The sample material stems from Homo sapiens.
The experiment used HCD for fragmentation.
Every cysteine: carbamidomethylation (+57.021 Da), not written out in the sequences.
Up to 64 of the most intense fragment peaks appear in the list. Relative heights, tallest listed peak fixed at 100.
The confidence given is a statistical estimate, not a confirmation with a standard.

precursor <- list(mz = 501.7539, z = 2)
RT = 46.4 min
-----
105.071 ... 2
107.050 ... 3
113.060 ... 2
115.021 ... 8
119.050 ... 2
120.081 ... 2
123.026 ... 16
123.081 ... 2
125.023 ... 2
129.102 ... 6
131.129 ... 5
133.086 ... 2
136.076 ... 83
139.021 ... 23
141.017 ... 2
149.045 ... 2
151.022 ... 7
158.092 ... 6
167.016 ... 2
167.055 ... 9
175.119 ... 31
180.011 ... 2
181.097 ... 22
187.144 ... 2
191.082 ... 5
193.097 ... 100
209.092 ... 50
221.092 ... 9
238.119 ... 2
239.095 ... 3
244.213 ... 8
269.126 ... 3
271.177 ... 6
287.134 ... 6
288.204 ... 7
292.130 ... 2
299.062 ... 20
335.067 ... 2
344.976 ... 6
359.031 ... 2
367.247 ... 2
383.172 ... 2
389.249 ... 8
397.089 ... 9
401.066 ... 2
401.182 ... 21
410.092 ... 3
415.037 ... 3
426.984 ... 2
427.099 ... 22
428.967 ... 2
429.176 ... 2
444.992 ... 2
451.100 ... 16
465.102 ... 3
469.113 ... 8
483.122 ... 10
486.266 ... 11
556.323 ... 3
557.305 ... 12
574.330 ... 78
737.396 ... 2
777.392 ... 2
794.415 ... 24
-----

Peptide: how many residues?
Length: 9 residues.

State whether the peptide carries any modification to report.
Yes, the following: cyclisation to pyroglutamate on the N-terminus.

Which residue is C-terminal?
R, that is, arginine.

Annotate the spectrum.
m/z 175.12: y1 +R
m/z 288.20: y2 +L
m/z 389.25: y3 +T
m/z 574.33: y5 +AN
m/z 737.40: y6 +Y
m/z 794.42: y7 +G
m/z 209.09: b2 +(pyro)-QP
m/z 429.18: b4 +GY
m/z 158.09: y1-NH3
m/z 271.18: y2-NH3
m/z 486.27: y4-NH3
m/z 556.32: y5-H2O
m/z 557.31: y5-NH3
m/z 777.39: y7-NH3
m/z 191.08: b2-H2O
m/z 181.10: a2
m/z 238.12: a3
m/z 401.18: a4
m/z 193.10: internal GY-CO
m/z 221.09: internal GY
m/z 269.13: internal ANT-H2O
m/z 287.13: internal ANT
m/z 292.13: internal GYA
m/z 136.08: imm(Y)

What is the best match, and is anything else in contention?
#1 (pyro)-QPGYANTLR (confidence 99%)

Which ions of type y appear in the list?
y1, y2, y3, y5, y6 and y7.

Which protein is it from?
Solute carrier family 25 member 3 (SLC25A3, Q00325), residues 193 to 201.